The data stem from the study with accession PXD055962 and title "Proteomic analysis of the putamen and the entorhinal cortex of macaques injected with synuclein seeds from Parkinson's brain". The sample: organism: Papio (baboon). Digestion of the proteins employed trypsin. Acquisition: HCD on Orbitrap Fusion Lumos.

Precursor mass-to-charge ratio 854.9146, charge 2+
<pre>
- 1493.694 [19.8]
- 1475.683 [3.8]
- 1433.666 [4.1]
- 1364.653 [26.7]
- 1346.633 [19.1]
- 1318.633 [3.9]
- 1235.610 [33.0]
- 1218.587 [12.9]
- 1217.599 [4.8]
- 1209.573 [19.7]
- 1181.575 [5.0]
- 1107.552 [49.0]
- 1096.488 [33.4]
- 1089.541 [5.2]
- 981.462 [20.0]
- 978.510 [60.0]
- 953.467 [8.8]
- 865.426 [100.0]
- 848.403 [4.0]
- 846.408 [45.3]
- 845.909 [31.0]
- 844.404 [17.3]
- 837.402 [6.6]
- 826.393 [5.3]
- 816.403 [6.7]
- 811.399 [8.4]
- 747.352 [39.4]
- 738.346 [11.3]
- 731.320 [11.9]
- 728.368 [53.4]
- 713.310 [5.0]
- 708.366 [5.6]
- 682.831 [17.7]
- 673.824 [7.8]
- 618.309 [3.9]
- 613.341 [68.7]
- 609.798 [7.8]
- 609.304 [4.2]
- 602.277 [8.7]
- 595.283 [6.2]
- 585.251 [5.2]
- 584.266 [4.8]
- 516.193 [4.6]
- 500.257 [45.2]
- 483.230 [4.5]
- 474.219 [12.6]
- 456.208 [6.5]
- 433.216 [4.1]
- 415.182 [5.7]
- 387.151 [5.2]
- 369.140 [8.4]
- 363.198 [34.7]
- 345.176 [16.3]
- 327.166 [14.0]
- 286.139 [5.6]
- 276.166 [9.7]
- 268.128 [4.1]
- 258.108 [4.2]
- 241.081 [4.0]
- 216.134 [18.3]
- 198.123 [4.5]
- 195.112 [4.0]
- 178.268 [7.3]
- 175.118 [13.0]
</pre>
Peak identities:
175.118,y1
276.166,y2
363.198,y3
500.257,y4
613.341,y5
728.368,y6
865.426,y7
433.216,y7^2
978.510,y8
1107.552,y9
1235.610,y10
618.309,y10^2
1364.653,y11
682.831,y11^2
1493.694,y12
747.352,y12^2
811.399,y13^2
216.134,b2
345.176,b3
474.219,b4
602.277,b5
731.320,b6
844.404,b7
981.462,b8
1096.488,b9
1209.573,b10
1346.633,b11
673.824,b11^2
1433.666,b12
483.230,y4-NH3
848.403,y7-NH3
1089.541,y9-H2O
1217.599,y10-H2O
1218.587,y10-NH3
609.304,y10-H2O^2
609.798,y10-NH3^2
1475.683,y12-H2O
738.346,y12-H2O^2
198.123,b2-H2O
327.166,b3-H2O
456.208,b4-H2O
584.266,b5-H2O
585.251,b5-NH3
713.310,b6-H2O
826.393,b7-H2O
816.403,a7
953.467,a8
1181.575,a10
1318.633,a11
845.909,prec-H2O^2
846.408,prec-NH3^2
258.108,EQ internal
369.140,EEQ-H2O internal
387.151,EEQ internal
516.193,EEQE internal
Match: SKEEQELHDIHSTR
Estimated confidence: near certain, 99%
Molecular formula: C70H113N23O27
Explained intensity: 95%
Cleavages seen: 13 of 13
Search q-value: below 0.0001
Protein: Neuronal membrane glycoprotein M6-a (GPM6A, A0A8I5MVU4)
Precursor neutral mass: 1707.815 Da